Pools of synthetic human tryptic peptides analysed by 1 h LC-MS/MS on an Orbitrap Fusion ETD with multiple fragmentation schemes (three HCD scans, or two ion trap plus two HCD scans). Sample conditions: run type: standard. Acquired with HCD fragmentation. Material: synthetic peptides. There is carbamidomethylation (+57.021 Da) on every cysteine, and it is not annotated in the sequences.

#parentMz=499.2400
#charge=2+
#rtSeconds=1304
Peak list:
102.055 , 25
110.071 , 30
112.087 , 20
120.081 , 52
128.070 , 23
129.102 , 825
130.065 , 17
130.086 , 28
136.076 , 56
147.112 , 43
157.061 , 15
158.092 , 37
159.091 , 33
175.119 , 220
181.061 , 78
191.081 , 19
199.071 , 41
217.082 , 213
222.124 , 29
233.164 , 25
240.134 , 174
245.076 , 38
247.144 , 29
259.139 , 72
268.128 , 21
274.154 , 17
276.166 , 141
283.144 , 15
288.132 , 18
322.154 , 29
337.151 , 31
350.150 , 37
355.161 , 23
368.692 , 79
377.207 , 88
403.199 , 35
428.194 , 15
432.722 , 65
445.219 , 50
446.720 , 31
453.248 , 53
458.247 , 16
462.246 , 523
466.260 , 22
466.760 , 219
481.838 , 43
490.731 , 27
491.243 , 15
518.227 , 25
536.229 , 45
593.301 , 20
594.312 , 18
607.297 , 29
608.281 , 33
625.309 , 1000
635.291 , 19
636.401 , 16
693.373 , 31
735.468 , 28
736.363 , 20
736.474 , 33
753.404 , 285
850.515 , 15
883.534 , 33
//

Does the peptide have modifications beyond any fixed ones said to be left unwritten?
No.

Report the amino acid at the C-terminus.
Arginine, R.

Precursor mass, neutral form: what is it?
996.465 Da, which is the difference m/z − 1.00728 multiplied by 2.

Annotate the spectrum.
{"y1": 175.119, "y2": 276.166, "y3": 462.246, "y4": 625.309, "y5": 753.404, "y5++": 377.207, "b2": 245.076, "y1-NH3": 158.092, "y2-NH3": 259.139, "y3-NH3": 445.219, "y4-H2O": 607.297, "y4-NH3": 608.281, "y5-NH3++": 368.692, "y6-H2O++": 432.722, "b3-H2O": 355.161, "b4-H2O": 518.227, "a2": 217.082, "parent-NH3++": 490.731, "WT internal": 288.132, "YW-CO internal": 322.154, "YW internal": 350.150, "immonium E": 102.055, "immonium R-NH3": 112.087, "immonium Y": 136.076, "immonium W": 159.091}

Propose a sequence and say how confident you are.
DEKYWTR
Confidence in the match: 0.99

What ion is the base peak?
The m/z 625.309 peak is y4, meaning the last 4 residues (YWTR), charge 1+.

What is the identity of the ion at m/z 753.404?
Ion y5 is the peak at m/z 753.404: the last 5 residues (KYWTR), charge 1+.

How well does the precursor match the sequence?
The calculated value is m/z 499.2405, and the resulting error is -1.0 ppm.

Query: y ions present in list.
y1, y2, y3, y4 and y5.